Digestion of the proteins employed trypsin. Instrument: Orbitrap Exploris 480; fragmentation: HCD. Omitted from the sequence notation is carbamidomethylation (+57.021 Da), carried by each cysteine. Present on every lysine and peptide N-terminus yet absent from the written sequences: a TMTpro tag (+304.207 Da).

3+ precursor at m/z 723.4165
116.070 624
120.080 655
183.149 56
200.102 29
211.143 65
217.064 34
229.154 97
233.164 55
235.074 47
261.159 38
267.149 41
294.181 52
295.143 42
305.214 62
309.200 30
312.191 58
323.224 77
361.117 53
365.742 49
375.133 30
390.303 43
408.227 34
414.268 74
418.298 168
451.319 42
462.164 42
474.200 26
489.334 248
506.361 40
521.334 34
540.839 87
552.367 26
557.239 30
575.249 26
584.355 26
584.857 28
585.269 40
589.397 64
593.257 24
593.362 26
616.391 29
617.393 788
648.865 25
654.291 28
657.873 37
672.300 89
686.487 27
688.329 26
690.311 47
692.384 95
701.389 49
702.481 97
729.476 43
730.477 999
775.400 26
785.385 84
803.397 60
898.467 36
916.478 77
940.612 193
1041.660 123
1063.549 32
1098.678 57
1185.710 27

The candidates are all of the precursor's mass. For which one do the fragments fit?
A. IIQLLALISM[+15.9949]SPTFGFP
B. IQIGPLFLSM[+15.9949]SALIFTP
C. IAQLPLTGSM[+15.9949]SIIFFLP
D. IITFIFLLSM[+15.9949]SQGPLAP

IAQLPLTGSM[+15.9949]SIIFFLP, candidate C. Matched ions (b and y): 2 for A, 2 for B, 10 for C and 2 for D.

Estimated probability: 0.99
Fragment ions:
y1	116.070
y2	229.154
b1	418.298
b2	489.334
b3	617.393
b4	730.477
b6	940.612
b7	1041.660
b8	1098.678
b9	1185.710
y2-H2O	211.143
a1	390.303
a3	589.397
a4	702.481
int(AQ)	200.102
int(SM[+15.9949]-H2O)	217.064
int(IF-CO)	233.164
int(SM[+15.9949])	235.074
int(IF)	261.159
int(FF-CO)	267.149
int(PLT-H2O)	294.181
int(FF)	295.143
int(PLT)	312.191
int(IFF)	408.227
imm F	120.080
cleaved tag	305.214